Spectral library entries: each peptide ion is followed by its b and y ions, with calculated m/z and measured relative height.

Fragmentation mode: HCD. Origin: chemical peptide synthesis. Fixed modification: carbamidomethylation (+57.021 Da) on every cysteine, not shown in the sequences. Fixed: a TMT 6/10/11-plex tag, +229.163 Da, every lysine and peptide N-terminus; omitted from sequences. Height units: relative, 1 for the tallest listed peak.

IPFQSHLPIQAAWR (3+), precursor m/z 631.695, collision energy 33
841.468;1.00 "y7+"
470.266;0.58 "b6++"
802.466;0.29 "b5+"
526.808;0.21 "b7++"
343.254;0.12 "b1+"
715.434;0.12 "b4+"
421.238;0.09 "y7++"
954.552;0.09 "y8+"
587.375;0.06 "b3+"
939.525;0.05 "b6+"
175.119;0.04 "y1+"
503.272;0.04 "y4+"
744.415;0.04 "y6+"
775.915;0.03 "y13++"
432.235;0.02 "y3+"
477.780;0.02 "y8++"
546.309;0.02 "y9++"
766.943;0.02 "b12++"
1052.609;0.02 "b7+"
575.335;0.01 "b8++"
695.906;0.01 "b10++"
1091.611;0.01 "y9+"
1178.643;0.01 "y10+"

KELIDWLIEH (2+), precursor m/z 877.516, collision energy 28
799.982;1.00 "b9++"
735.460;0.42 "b8++"
678.918;0.38 "b7++"
156.077;0.34 "y1+"
1057.666;0.23 "b5+"
285.119;0.21 "y2+"
697.367;0.18 "y5+"
398.203;0.12 "y3+"
529.337;0.12 "b5++"
1356.829;0.12 "b7+"
1469.913;0.11 "b8+"
1598.956;0.11 "b9+"
622.376;0.10 "b6++"
942.639;0.04 "b4+"
1243.745;0.04 "b6+"
511.287;0.03 "y4+"
716.471;0.03 "b2+"
587.428;0.02 "b1+"
812.394;0.02 "y6+"

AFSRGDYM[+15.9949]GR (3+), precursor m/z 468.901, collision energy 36
432.232;1.00 "b6++"
513.764;0.19 "b7++"
175.119;0.18 "y1+"
301.207;0.17 "b1+"
346.208;0.15 "b4++"
535.308;0.15 "b3+"
232.140;0.14 "y2+"
542.239;0.06 "y4+"
714.288;0.05 "y6+"
379.176;0.03 "y3+"
587.282;0.03 "b8++"
615.792;0.03 "b9++"
374.719;0.02 "b5++"
271.623;0.01 "y4++"
552.748;0.01 "y9++"
657.266;0.01 "y5+"

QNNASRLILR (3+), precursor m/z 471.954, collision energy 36
175.119;1.00 "y1+"
563.830;0.63 "b8++"
514.371;0.47 "y4+"
450.746;0.42 "b6++"
586.315;0.42 "b3+"
620.372;0.42 "b9++"
507.288;0.37 "b7++"
401.287;0.26 "y3+"
288.203;0.21 "y2+"
358.229;0.21 "b1+"
528.817;0.16 "y9++"
657.352;0.16 "b4+"
414.774;0.05 "y7++"
744.384;0.05 "b5+"

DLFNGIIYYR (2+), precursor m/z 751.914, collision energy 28
345.197;1.00 "b1+"
175.119;0.94 "y1+"
1002.582;0.64 "b7+"
889.498;0.60 "b6+"
458.281;0.51 "b2+"
605.350;0.35 "b3+"
1158.631;0.35 "y9+"
898.478;0.32 "y7+"
1045.547;0.32 "y8+"
776.414;0.30 "b5+"
719.393;0.29 "b4+"
1165.646;0.29 "b8+"
501.246;0.26 "y3+"
784.435;0.26 "y6+"
1328.709;0.16 "b9+"
338.182;0.14 "y2+"

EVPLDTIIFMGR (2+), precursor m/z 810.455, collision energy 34
359.213;1.00 "b1+"
1162.629;0.99 "y10+"
458.281;0.89 "b2+"
837.465;0.57 "y7+"
783.445;0.37 "b5+"
1261.697;0.22 "y11+"
997.577;0.18 "b7+"
884.493;0.17 "b6+"
175.119;0.13 "y1+"
1110.661;0.10 "b8+"
510.249;0.08 "y4+"
952.492;0.07 "y8+"
623.333;0.06 "y5+"
668.418;0.06 "b4+"
232.140;0.05 "y2+"
363.181;0.05 "y3+"
1065.576;0.04 "y9+"
1257.729;0.04 "b9+"
1445.791;0.04 "b11+"
555.334;0.03 "b3+"
736.417;0.03 "y6+"

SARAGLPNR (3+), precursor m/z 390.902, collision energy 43
175.119;1.00 "y1+"
386.215;0.65 "y3+"
336.703;0.37 "b5++"
627.357;0.30 "y6+"
317.202;0.25 "b1+"
388.239;0.25 "b2+"
556.320;0.23 "y5+"
393.245;0.21 "b6++"
289.162;0.13 "y2+"
193.611;0.12 "y3++"
272.674;0.11 "b3++"
499.299;0.07 "y4+"

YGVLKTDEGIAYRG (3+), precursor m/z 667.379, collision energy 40
765.389;1.00 "y7+"
711.406;0.85 "b9++"
618.374;0.84 "b7++"
636.346;0.52 "y6+"
549.323;0.44 "b3+"
450.255;0.34 "b2+"
804.451;0.34 "y13++"
393.234;0.32 "b1+"
662.407;0.26 "b4+"
510.336;0.22 "b5++"
682.895;0.22 "b8++"
803.466;0.21 "b11++"
981.464;0.20 "y9+"
767.948;0.19 "b10++"
466.241;0.15 "y4+"
726.406;0.14 "y11++"
395.204;0.11 "y3+"
880.416;0.11 "y8+"
232.140;0.10 "y2+"
560.860;0.08 "b6++"
669.864;0.08 "y10++"
1451.806;0.06 "y11+"
884.998;0.05 "b12++"

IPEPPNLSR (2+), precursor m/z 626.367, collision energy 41
683.383;1.00 "y6+"
343.254;0.44 "b1+"
909.479;0.43 "y8+"
569.350;0.28 "b3+"
175.119;0.20 "y1+"
586.331;0.09 "y5+"
342.195;0.05 "y6++"
262.151;0.04 "y2+"
877.498;0.04 "b6+"
375.235;0.03 "y3+"
293.669;0.02 "y5++"
440.307;0.02 "b2+"
489.278;0.02 "y4+"
812.426;0.02 "y7+"

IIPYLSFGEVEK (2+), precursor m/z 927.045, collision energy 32
456.338;1.00 "b2+"
343.254;0.69 "b1+"
1397.751;0.68 "y10+"
1024.551;0.18 "y7+"
376.276;0.17 "y1+"
790.451;0.13 "y5+"
1510.835;0.12 "y11+"
505.318;0.11 "y2+"
604.387;0.11 "y3+"
829.539;0.09 "b5+"
937.519;0.09 "y6+"
716.454;0.08 "b4+"
1137.635;0.08 "y8+"
699.379;0.06 "y10++"
755.921;0.06 "y11++"
916.570;0.05 "b6+"
1249.703;0.04 "b9+"
1300.699;0.04 "y9+"
733.429;0.03 "y4+"
1477.814;0.03 "b11+"
553.391;0.02 "b3+"
1063.639;0.02 "b7+"
1348.771;0.02 "b10+"
1120.660;0.01 "b8+"

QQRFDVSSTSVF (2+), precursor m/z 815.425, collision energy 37
683.352;1.00 "b10++"
639.836;0.49 "b9++"
904.484;0.47 "b5+"
589.312;0.38 "b8++"
166.086;0.29 "y1+"
502.280;0.29 "b6++"
545.796;0.28 "b7++"
732.886;0.22 "b11++"
1365.696;0.19 "b10+"
1003.552;0.15 "b6+"
265.155;0.14 "y2+"
1177.616;0.14 "b8+"
358.229;0.13 "b1+"
1278.664;0.10 "b9+"
642.388;0.09 "b3+"
1090.584;0.09 "b7+"
726.367;0.06 "y7+"